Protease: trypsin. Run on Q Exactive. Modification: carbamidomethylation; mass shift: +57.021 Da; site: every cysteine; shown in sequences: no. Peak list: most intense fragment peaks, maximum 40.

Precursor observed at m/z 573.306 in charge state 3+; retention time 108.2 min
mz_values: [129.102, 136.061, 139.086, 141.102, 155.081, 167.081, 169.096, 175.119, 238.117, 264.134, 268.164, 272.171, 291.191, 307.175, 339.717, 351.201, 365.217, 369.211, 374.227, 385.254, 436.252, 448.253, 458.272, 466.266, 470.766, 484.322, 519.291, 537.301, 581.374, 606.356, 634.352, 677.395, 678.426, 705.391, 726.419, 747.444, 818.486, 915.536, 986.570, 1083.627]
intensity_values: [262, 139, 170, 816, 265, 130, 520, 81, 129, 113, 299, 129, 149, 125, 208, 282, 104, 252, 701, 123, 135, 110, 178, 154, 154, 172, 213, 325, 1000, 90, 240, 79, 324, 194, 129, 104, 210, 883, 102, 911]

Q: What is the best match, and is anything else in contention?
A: APPGLTPAPAS(+79.97)PPVLPR [0.99]

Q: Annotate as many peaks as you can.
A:
175.119 → y1
272.171 → y2
385.254 → y3
484.322 → y4
581.374 → y5
291.191 → y5++
678.426 → y6
339.717 → y6++
169.096 → b2
436.252 → b5
537.301 → b6
634.352 → b7
705.391 → b8
747.444 → y7-H3PO4
374.227 → y7-H3PO4++
818.486 → y8-H3PO4
915.536 → y9-H3PO4
458.272 → y9-H3PO4++
986.570 → y10-H3PO4
1083.627 → y11-H3PO4
726.419 → y15-H3PO4++
519.291 → b6-H2O
141.102 → a2
606.356 → a7
677.395 → a8
155.081 → int PG
268.164 → int PGL
365.217 → int PPGL
369.211 → int PGLT
466.266 → int PPGLT

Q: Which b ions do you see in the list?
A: b2, b5, b6, b7 and b8.

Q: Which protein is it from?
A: Apical junction component 1 homolog (AJM1, F7AJL4, Macaca mulatta), residues 99 to 115.

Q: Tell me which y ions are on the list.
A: y1, y2, y3, y4, y5 and y6.